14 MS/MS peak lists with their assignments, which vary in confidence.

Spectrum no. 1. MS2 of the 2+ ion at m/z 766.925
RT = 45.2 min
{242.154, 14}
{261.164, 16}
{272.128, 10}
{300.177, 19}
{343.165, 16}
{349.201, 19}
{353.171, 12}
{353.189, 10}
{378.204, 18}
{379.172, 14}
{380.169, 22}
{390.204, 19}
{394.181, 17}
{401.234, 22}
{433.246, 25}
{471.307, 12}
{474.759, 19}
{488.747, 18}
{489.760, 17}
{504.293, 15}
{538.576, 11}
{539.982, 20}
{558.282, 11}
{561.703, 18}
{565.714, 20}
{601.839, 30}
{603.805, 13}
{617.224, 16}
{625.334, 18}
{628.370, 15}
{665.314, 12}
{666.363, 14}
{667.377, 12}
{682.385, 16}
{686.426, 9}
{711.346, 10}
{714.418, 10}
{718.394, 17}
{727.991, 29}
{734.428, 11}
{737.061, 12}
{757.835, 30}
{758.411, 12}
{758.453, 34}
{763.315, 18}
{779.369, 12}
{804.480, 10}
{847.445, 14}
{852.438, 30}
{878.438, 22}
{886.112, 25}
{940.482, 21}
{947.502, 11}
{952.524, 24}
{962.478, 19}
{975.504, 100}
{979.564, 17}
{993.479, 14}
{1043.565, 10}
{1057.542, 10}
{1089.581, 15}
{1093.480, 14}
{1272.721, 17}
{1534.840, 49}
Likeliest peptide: (+57.02)-IRDLYEQLIANK
Estimated confidence: very weak, 20%
Not ruled out: IRD(+57.02)LYEQLIANK - very weak, 10%
The site of the modification is ambiguous.
Annotated peaks (first sequence):
975.504  b7
718.394  b5
489.760  y8^2
1272.721  b10
847.445  b6
758.411  parent-17^2
947.502  a7
686.426  y6

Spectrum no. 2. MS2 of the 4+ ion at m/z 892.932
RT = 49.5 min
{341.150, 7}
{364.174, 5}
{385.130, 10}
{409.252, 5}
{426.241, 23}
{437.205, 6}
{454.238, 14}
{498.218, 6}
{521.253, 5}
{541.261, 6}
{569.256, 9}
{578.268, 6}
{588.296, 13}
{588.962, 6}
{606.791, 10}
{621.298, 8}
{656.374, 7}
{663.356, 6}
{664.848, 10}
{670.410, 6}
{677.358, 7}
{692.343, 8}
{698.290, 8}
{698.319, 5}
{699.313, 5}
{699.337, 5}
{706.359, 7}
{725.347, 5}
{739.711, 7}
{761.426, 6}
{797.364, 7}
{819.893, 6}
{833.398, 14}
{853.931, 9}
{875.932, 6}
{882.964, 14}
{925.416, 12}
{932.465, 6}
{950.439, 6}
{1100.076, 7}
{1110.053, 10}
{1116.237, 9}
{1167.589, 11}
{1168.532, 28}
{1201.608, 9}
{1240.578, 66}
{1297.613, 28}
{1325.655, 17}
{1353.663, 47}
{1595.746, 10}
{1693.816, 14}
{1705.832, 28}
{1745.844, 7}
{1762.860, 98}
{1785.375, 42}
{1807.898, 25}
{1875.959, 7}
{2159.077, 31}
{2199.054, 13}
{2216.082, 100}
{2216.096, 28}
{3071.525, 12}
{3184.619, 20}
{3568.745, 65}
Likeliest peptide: SHC(+57.02)IAEVEKDAIPENLPPLTADFAEDKDVC(+57.02)K(+57.02)
Estimated confidence: very weak, 20%
Not ruled out: SHC(+57.02)IAEVEKDAIPENLPPLTADFAEDKD(+57.02)VC(+57.02)K - very weak, 10%; SHC(+57.02)IAEVEKDAIPENLPPLTADFAEDK(+57.02)DVC(+57.02)K - very weak, 10%
The site of the modification is ambiguous.
Annotated peaks (first sequence):
2216.082  y19
1762.860  y15
1240.578  b11
3568.745  parent
1353.663  b12
1168.532  y9
3184.619  y28
833.398  y14^2
454.238  internal IPEN
1693.816  b15
588.296  y15^3
2199.054  y19-17
3071.525  y27
385.130  b3
569.256  b5
698.290  b6
706.359  y5
797.364  b7
1745.844  y15-17
341.150  internal PEN
1875.959  y16
541.261  a5
498.218  b4
578.268  y4
950.439  y7
364.174  y2
409.252  internal PPLT

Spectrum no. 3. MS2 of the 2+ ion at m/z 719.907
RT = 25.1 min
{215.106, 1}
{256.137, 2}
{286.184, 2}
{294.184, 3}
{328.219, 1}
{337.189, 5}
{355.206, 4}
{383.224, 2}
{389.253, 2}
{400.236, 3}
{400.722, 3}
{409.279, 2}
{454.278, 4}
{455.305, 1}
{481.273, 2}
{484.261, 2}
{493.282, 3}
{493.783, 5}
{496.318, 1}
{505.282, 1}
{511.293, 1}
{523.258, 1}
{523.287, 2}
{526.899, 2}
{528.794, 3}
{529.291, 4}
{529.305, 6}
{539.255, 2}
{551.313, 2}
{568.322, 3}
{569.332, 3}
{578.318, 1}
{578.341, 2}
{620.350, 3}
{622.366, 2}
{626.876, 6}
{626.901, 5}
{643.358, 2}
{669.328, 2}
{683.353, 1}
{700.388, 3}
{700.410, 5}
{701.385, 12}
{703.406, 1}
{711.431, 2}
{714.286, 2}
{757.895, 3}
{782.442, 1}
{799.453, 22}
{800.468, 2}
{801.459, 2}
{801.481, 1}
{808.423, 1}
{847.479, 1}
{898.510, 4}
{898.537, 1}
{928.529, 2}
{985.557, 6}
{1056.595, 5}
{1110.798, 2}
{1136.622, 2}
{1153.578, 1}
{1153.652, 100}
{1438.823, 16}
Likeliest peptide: SVVPASVVGENKPR
Estimated confidence: strong, 90%
Mods: none
Elemental formula: C62H107N19O20
Bonds covered: 7 of 13
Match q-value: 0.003
Order not fixed by the main ion series: S1-V3, E10-R14
Annotated peaks:
1153.652  y11
799.453  y7
1438.823  parent
985.557  y9
1056.595  y10
355.206  internal VPAS
454.278  b5
898.510  y8
700.388  y6
568.322  y11-18^2
528.794  y10^2
400.236  y7^2
493.282  y9^2
643.358  y5
286.184  b3
1136.622  y11-17
622.366  b7-18
523.287  b6-18
511.293  internal PASVVG
683.353  y6-17

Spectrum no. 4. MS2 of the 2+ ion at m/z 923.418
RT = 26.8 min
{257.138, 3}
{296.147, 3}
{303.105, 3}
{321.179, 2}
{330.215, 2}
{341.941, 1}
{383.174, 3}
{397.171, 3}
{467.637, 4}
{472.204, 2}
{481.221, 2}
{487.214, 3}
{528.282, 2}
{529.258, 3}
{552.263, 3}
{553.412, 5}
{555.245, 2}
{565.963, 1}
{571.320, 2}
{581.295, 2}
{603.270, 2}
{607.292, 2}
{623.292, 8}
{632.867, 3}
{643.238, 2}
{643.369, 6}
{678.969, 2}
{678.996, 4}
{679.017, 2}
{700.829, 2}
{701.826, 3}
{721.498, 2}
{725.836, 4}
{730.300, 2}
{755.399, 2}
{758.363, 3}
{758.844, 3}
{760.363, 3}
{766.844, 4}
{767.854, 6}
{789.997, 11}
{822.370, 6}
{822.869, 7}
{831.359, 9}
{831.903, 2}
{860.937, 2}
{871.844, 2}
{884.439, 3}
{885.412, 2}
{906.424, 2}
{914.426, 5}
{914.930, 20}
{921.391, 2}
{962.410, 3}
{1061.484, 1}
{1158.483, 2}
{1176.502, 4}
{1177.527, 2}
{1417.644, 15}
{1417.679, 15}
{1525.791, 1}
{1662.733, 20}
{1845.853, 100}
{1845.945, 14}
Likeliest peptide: ALEN(+0.98)GLADVDSHAAC(+57.02)SSK
Estimated confidence: strong, 90%
Mods: deamidation on N4 and carbamidomethylation on C15
Elemental formula: C74H120N22O31S
Bonds covered: 8 of 17
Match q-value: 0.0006
Order not fixed by the main ion series: A1-L2, G5-A7, D10-H12, A13-C15, S16-K18
Annotated peaks:
1845.853  parent
1417.644  y14
831.359  y16^2
623.292  y6
822.869  y16-18^2+i
822.370  y16-18^2
914.426  parent-18^2
766.844  y15^2
1176.502  y11
962.410  y9
884.439  b9
581.295  b6-18
321.179  y3
1158.483  y11-18
603.270  b12-18^2
1061.484  y10

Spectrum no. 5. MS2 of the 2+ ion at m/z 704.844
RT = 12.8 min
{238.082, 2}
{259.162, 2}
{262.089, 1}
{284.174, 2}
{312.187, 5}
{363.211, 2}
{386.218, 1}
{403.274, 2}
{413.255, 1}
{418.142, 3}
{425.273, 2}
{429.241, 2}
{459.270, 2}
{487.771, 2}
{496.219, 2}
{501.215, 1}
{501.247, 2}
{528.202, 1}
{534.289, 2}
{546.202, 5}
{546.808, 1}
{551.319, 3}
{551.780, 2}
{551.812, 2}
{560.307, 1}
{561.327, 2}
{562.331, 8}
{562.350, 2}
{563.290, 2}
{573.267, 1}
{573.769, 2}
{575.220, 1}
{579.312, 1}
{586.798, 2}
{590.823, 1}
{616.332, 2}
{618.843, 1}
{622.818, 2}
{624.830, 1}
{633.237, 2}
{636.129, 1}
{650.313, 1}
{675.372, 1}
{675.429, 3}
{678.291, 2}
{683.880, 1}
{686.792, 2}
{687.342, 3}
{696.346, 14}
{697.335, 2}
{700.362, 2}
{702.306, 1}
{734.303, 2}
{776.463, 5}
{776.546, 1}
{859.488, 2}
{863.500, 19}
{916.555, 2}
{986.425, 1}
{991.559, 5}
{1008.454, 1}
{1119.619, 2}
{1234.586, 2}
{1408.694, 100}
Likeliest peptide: C(+57.02)EQQSTIHLHR
Estimated confidence: very strong, 99%
Mods: carbamidomethylation on C1
Elemental formula: C57H93N21O19S
Bonds covered: 9 of 10
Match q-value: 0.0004
Order not fixed by the main ion series: T6-I7
Annotated peaks:
1408.694  parent
863.500  y7
696.346  parent-17^2
562.331  y4
776.463  y6
312.187  y2
546.202  b4
991.559  y8
418.142  b3
633.237  b5
1119.619  y9
1234.586  b10
425.273  y3
487.771  y8-17^2
616.332  y10-17^2
624.830  y10^2
262.089  a2
528.202  b4-18
560.307  y9^2

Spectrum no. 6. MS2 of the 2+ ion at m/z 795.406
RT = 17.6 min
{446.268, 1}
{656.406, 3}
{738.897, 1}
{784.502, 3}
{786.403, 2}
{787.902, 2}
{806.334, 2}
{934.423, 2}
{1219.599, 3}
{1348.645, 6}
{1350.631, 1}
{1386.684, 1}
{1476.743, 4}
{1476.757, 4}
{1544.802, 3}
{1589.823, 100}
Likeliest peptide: LKEC(+57.02)C(+57.02)DKPLLEK(+57.02)
Estimated confidence: weak, 40%
Not ruled out: LKEC(+57.02)C(+57.02)DKPLLE(+57.02)K - very weak, 30%
The site of the modification is ambiguous.
Annotated peaks (first sequence):
1589.823  parent
1348.645  y10
1476.743  y11
656.406  y5
1219.599  y9
784.502  y6
786.403  parent-18^2
806.334  b6
934.423  b7
1386.684  b11
446.268  y3

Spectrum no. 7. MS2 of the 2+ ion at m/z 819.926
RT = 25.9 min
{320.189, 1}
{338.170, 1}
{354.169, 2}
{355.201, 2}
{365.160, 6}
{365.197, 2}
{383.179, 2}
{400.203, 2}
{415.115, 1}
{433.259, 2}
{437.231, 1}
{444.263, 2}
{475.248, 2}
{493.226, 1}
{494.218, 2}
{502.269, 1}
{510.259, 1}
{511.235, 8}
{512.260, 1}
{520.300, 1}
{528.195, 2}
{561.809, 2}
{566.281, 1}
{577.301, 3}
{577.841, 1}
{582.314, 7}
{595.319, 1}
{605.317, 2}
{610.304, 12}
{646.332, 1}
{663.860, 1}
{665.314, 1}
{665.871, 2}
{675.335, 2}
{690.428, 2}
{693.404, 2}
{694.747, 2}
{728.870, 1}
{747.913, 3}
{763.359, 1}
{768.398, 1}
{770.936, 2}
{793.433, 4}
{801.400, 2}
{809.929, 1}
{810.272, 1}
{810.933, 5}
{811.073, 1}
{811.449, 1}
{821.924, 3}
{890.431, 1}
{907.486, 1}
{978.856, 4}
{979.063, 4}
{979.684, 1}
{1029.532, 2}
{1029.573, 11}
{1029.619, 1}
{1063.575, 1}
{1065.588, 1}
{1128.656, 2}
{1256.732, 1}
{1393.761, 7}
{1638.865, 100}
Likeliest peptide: GSTHQVPIEIGSTQGK
Estimated confidence: strong, 90%
Mods: none
Elemental formula: C69H115N21O25
Bonds covered: 7 of 15
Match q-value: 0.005
Order not fixed by the main ion series: G1-S2, P7-E9, G11-K16
Annotated peaks:
1638.865  parent
610.304  b6
1029.573  y10
511.235  b5
1393.761  y13
365.160  b4-18
810.933  parent-18^2
577.301  y6
747.913  y14^2
1128.656  y11
475.248  b9^2
383.179  b4
365.197  internal HQV
493.226  b5-18
502.269  y5-18

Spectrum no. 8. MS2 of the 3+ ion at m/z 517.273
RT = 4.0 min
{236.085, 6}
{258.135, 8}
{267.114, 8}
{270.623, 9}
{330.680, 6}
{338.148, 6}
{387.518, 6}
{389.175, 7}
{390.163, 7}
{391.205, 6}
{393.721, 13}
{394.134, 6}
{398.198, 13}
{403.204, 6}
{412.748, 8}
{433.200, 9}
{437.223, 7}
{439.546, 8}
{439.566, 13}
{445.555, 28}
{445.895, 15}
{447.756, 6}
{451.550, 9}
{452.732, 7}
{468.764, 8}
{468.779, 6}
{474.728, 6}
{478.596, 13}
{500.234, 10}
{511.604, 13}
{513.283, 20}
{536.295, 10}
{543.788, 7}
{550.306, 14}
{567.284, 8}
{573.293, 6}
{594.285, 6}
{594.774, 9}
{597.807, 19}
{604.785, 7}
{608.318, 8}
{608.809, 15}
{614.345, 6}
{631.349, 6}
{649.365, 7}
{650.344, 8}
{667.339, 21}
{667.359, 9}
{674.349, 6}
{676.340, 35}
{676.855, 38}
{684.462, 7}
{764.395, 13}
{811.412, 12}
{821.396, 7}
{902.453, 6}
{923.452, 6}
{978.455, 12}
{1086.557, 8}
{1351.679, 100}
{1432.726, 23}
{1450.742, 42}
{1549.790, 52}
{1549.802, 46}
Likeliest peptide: VVHEALHNHHTQK
Estimated confidence: very strong, 99%
Mods: none
Elemental formula: C67H104N24O19
Bonds covered: 7 of 12
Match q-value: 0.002
Order not fixed by the main ion series: H3-A5, H10-K13
Annotated peaks:
1351.679  y11
1450.742  y12
676.340  y11^2
1432.726  y12-18
667.339  y11-18^2
513.283  y4
764.395  y6
393.721  b7^2
511.604  parent-17^3
536.295  b5
650.344  y5
649.365  b6
389.175  internal HNH
338.148  internal HEA

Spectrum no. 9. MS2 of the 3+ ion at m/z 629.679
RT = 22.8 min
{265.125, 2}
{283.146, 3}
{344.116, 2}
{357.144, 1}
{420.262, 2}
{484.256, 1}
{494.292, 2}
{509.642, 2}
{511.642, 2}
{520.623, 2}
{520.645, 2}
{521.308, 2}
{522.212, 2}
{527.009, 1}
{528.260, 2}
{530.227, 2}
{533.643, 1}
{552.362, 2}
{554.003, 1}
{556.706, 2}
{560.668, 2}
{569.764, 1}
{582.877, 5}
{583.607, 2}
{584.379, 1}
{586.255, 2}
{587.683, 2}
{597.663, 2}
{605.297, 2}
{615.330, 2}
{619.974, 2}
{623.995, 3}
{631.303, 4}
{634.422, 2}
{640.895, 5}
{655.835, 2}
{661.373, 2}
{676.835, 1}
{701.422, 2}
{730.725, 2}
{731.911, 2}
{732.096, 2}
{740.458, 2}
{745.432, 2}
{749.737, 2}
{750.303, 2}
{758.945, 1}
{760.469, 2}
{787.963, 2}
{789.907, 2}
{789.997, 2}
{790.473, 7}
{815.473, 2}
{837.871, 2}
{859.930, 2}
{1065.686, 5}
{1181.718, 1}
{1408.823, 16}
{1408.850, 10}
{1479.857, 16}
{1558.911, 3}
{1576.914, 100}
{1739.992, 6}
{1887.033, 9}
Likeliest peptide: no confident match

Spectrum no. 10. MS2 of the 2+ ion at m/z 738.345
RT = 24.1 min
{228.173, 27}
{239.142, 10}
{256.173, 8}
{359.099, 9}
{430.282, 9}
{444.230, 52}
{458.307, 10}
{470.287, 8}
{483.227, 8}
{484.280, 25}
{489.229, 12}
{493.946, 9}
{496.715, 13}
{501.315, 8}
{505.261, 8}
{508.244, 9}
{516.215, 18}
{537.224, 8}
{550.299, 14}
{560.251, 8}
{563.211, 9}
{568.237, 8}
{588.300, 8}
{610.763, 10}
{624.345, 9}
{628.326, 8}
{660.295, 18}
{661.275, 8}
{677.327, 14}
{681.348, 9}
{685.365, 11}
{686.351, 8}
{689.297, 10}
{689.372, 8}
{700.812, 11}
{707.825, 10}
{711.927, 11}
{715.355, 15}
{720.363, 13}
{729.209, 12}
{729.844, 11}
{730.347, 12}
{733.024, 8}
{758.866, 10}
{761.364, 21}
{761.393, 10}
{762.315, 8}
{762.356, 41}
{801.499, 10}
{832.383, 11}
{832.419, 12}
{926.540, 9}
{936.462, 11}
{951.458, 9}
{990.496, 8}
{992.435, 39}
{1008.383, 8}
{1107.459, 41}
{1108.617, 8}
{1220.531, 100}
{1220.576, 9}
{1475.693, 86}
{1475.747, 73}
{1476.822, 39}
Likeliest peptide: (+57.02)-VVIDC(+57.02)ATTDPDGR
Estimated confidence: moderate, 70%
Annotated peaks:
1220.531  y11
1475.693  parent
444.230  y4
1107.459  y10
992.435  y9
228.173  a2
484.280  b4
660.295  y6
715.355  b6
496.715  y9^2
730.347  parent-17^2+i
832.383  y8
729.844  parent-17^2
610.763  y11^2

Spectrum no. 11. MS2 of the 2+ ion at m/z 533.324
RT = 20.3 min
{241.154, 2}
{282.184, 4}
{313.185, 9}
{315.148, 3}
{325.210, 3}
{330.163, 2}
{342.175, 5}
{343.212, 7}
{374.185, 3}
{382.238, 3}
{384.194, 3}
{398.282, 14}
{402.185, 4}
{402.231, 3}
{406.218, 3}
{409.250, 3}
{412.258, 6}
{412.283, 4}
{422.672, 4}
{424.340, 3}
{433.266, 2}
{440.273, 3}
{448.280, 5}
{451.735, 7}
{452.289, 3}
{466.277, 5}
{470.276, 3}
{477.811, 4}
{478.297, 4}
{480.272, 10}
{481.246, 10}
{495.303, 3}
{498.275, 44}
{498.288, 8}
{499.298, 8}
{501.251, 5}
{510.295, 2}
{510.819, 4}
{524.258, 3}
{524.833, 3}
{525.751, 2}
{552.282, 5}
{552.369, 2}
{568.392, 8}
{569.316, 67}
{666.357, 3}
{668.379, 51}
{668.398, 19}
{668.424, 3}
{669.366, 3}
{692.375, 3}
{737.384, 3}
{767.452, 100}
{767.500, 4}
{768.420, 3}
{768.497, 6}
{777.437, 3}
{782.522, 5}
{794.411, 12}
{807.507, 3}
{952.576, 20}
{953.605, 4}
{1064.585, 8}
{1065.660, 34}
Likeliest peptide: (+57.02)-IKVVAPPER
Estimated confidence: weak, 45%
Not ruled out: IK(+57.02)VVAPPER - very weak, 30%
The site of the modification is ambiguous.
Annotated peaks (first sequence):
767.452  y7
569.316  y5
668.379  y6
498.275  y4
1065.660  parent
398.282  b3
481.246  y4-17
568.392  b5
448.280  y8^2
552.282  y5-17
282.184  b2-17
384.194  y3-17

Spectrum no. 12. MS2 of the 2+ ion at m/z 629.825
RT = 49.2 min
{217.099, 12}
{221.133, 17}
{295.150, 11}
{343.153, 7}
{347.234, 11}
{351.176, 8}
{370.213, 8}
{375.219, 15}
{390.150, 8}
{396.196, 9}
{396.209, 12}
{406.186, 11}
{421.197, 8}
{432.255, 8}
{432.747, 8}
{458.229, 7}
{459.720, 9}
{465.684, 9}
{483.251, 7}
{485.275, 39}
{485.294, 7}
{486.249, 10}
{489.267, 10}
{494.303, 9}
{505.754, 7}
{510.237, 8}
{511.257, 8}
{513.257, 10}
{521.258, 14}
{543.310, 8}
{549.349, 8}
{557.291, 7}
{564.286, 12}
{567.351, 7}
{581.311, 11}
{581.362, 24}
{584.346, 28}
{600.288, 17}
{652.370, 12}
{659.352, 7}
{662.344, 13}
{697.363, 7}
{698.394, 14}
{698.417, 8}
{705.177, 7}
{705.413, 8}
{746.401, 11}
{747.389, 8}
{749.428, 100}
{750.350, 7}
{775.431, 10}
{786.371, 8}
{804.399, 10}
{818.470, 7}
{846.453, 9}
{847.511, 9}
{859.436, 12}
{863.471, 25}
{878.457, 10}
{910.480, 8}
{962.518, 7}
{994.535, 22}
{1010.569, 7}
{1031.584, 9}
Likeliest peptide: TFFNPASTKVF
Estimated confidence: weak, 60%
Annotated peaks:
749.428  y7
485.275  internal PASTK
584.346  internal PASTKV
863.471  y8
221.133  a2
375.219  y7^2
652.370  y6
846.453  y8-17
396.196  b3
494.303  y4
510.237  b4

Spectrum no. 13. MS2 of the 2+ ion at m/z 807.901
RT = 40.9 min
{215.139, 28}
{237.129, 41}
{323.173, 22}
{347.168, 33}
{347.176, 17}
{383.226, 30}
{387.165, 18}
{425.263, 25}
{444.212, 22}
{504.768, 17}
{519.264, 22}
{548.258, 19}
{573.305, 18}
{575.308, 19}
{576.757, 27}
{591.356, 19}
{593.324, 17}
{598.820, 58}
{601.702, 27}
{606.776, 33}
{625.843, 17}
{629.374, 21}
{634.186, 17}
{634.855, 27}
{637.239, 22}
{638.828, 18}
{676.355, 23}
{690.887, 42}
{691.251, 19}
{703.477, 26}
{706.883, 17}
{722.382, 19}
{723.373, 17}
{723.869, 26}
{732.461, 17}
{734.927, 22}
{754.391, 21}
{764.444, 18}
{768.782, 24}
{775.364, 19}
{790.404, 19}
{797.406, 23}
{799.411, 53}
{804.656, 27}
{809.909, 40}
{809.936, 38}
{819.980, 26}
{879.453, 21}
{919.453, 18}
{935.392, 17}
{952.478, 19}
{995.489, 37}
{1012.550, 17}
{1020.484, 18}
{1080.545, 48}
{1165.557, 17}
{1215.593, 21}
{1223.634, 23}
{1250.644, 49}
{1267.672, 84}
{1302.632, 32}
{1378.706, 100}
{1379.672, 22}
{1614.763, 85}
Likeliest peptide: ITVSGYDKSEIGQFA
Estimated confidence: weak, 45%
Annotated peaks:
1378.706  b13
1250.644  b12
383.226  b4-18
215.139  b2
879.453  y8

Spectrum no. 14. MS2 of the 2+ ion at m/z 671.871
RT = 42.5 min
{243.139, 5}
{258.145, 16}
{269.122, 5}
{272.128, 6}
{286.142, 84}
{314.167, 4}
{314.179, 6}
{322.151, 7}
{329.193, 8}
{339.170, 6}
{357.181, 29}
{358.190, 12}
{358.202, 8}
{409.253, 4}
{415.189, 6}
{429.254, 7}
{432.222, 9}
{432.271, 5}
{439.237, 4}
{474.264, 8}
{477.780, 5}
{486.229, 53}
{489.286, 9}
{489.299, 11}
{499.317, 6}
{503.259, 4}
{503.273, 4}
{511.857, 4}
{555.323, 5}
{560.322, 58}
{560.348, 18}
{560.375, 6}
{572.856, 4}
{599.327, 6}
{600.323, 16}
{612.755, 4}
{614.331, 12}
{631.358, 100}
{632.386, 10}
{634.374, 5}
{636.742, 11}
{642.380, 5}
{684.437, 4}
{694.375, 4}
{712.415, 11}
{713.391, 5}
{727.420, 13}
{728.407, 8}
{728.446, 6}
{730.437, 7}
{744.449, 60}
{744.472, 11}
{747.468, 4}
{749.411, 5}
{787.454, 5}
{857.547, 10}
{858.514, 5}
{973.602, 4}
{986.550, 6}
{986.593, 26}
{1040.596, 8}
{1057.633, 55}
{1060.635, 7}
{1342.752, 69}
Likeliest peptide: (+57.02)-DLAELIAAGREK
Estimated confidence: weak, 40%
Not ruled out: D(+57.02)LAELIAAGREK - very weak, 25%
The site of the modification is ambiguous.
Annotated peaks (first sequence):
631.358  y6
286.142  b2
1342.752  parent
744.449  y7
560.322  y5
1057.633  y10
486.229  b4
357.181  b3
258.145  a2
727.420  y7-17
614.331  y6-17
489.286  y4
1040.596  y10-17
339.170  b3-18
986.550  y9
243.139  internal EL
694.375  b6-18

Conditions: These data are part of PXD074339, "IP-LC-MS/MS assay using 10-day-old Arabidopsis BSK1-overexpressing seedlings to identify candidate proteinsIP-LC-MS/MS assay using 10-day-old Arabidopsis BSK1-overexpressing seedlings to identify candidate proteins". Organism: Arabidopsis thaliana. The study seeks proteins that interact with the kinase BSK1 in Arabidopsis. Proteins were digested with trypsin. Instrument: timsTOF Pro, CID.